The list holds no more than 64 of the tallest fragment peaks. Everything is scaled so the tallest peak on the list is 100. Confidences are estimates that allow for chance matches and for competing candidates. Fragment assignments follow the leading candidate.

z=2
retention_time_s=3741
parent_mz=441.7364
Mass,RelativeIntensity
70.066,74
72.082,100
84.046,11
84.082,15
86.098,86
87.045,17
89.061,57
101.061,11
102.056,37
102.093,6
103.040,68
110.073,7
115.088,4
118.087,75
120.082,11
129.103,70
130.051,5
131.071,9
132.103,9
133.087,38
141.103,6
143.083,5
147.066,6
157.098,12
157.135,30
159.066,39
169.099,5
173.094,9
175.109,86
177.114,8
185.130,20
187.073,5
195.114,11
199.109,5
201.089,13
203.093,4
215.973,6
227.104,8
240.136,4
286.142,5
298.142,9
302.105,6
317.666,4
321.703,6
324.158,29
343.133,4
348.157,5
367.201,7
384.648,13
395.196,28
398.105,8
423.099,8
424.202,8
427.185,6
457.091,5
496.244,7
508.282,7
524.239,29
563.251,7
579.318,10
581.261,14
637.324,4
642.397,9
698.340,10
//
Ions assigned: 72.082 [immonium V] | 175.109 [y2] | 86.098 [immonium L/I] | 118.087 [y1] | 70.066 [immonium P] | 102.056 [immonium E] | 157.135 [a2] | 324.158 [internal PPE] | 524.239 [internal PPEAE] | 395.196 [internal APPE] | 185.130 [b2] | 581.261 [internal PPEAEG] | 201.089 [internal EA] | 157.098 [y2-H2O] | 195.114 [internal PP] | 84.046 [immonium E-H2O] | 698.340 [y7] | 579.318 [b6] | 298.142 [internal PEA] | 173.094 [internal EA-CO] | 227.104 [internal PE] | 508.282 [b5] | 427.185 [internal PEAE] | 141.103 [internal AP-CO] | 169.099 [internal AP] | 187.073 [internal EG] | 286.142 [y3-H2O] | 199.109 [internal PE-CO]
First choice: IAPPEAEGV (almost certain)
PTMs: none; Molecular formula: C39H63N9O14; From protein: Protein phosphatase PTC7 homolog (PPTC7, Q8NI37); Location: 188-196

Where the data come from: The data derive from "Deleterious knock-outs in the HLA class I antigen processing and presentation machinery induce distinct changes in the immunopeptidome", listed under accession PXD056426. The sample derives from Homo sapiens. Recorded for this sample: strain: HAP1; material: cultured cells; extract: HLA class I immunopeptides (W6/32 immunoprecipitation). Peptides analyzed as is, no protease digest. Setup: Q Exactive HF, HCD.